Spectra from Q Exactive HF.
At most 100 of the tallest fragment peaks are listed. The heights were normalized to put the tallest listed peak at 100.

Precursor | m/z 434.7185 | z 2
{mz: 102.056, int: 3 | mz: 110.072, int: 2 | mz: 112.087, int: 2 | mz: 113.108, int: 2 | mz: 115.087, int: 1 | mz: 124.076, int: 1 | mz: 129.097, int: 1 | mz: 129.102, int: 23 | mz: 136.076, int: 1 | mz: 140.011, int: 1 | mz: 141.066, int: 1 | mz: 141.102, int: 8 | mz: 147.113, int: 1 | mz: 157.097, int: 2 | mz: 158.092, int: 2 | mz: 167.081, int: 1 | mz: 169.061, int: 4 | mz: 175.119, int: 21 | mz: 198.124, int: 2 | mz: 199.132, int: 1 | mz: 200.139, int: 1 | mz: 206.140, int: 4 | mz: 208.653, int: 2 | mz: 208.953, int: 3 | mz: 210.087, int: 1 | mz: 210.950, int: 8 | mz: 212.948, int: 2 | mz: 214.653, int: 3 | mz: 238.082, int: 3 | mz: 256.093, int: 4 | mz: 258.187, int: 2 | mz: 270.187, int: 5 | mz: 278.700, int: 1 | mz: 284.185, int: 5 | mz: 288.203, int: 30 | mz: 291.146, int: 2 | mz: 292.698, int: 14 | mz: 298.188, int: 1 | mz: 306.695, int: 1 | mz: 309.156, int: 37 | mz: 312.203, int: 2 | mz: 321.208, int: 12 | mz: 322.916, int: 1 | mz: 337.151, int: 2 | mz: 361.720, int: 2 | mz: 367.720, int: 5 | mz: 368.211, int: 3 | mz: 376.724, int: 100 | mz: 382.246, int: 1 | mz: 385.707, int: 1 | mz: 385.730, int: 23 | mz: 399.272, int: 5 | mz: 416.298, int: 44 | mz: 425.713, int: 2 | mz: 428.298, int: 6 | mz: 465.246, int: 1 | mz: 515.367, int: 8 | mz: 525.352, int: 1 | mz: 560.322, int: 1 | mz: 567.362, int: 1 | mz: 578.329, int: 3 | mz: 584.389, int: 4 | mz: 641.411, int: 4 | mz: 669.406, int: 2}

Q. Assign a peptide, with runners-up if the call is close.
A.
1. EGS(+79.97)VKLR [0.99]

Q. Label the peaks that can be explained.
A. y3 (416.298), y2 (288.203), precursor-H3PO4++ (385.730), y1 (175.119), y5-H3PO4++ (292.698), y6-H3PO4++ (321.208), y4 (515.367), y3-NH3 (399.272), b2-H2O (169.061), y5-H3PO4 (584.389), b3-H3PO4 (256.093), y6-H3PO4 (641.411), a1 (102.056), precursor-H2O++ (425.713), R-NH3 immonium (112.087), y1-NH3 (158.092), y4++ (258.187)

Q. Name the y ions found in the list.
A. y1, y2, y3 and y4.

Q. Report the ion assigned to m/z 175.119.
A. m/z 175.119 corresponds to y1, i.e. the last residue (R), charge 1+.

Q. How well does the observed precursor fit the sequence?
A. The calculated m/z comes out at 434.7180, for an error of +1.1 ppm.